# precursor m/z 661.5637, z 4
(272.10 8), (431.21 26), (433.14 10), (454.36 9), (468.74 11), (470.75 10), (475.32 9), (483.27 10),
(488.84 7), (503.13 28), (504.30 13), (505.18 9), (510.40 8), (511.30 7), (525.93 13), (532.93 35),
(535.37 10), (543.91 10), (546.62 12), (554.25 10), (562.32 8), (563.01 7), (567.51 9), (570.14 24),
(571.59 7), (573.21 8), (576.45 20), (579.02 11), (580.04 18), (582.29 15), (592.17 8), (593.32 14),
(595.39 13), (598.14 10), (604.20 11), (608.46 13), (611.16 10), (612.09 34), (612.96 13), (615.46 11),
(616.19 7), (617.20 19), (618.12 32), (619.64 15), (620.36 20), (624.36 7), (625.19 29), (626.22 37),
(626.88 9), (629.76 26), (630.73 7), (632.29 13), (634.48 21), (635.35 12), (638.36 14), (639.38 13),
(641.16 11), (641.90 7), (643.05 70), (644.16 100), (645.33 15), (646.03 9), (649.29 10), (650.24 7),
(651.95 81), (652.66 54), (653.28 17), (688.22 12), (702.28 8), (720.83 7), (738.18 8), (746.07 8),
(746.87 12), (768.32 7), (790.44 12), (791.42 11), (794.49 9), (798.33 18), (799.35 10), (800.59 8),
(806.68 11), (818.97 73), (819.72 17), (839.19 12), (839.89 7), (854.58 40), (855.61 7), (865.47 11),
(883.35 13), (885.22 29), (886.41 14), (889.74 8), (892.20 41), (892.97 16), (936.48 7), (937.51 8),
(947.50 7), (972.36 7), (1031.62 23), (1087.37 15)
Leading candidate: KPSAVVPDAAAGSSGDKEDDKDAPC[Carbamidomethyl]R
P(correct): 99%
Close rivals: none close
Molecular formula: C107H175N33O43S
Calculated monoisotopic mass: 2642.2242 Da
Mass error: +0.6 ppm
Matched intensity: 23%
Bonds covered: 12 of 25
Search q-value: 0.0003
What each peak is:
* 503.13 = y4
* 618.12 = y5
* 488.84 = y8++
* 746.87 = y13++
* 790.44 = y14++
* 818.97 = y15++
* 854.58 = y16++
* 889.74 = y17++
* 1031.62 = y20++
* 483.27 = b5
* 582.29 = b6
* 794.49 = b8
* 865.47 = b9
* 936.48 = b10
* 532.93 = b12++
* 576.45 = b13++
* 892.20 = b19++

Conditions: enzyme=trypsin. Tandem mass spectra were obtained by CID. Expect fragment mass errors of up to 0.5 m/z.